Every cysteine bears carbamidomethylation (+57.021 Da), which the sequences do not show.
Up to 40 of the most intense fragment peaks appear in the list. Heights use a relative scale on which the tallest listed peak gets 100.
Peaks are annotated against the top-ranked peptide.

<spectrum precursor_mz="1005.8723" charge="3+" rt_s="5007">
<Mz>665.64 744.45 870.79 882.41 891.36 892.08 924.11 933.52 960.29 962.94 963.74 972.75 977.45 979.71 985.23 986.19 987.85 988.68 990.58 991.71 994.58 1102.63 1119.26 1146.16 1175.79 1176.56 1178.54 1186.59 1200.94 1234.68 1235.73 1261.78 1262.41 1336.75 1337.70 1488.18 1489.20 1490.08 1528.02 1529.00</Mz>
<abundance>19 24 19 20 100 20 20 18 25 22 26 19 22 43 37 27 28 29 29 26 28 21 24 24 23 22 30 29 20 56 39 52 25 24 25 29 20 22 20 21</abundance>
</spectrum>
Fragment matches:
665.64	y6
1178.54	y10
744.45	y13^2 +PLV
891.36	y16^2 +PPV
1529.00	b14
892.08	b24^3
Peptide call: LRSLFSSAEN(deam)EPPVPLVGNWRPPQPVK
Confidence in the match: unlikely
Runners-up: LRSLFSSAENEPPVPLVGNWRPPQPVK picked at isotope +1 (unlikely)
Deamidation and a 13C precursor both add about 1 Da.

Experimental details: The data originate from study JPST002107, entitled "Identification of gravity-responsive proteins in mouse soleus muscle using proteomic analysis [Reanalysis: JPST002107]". Sample origin: Mus musculus. Digestion: trypsin. MS instrument: LTQ Orbitrap Elite | fragmentation: CID. The fragment scans are low resolution (about ±0.5 m/z).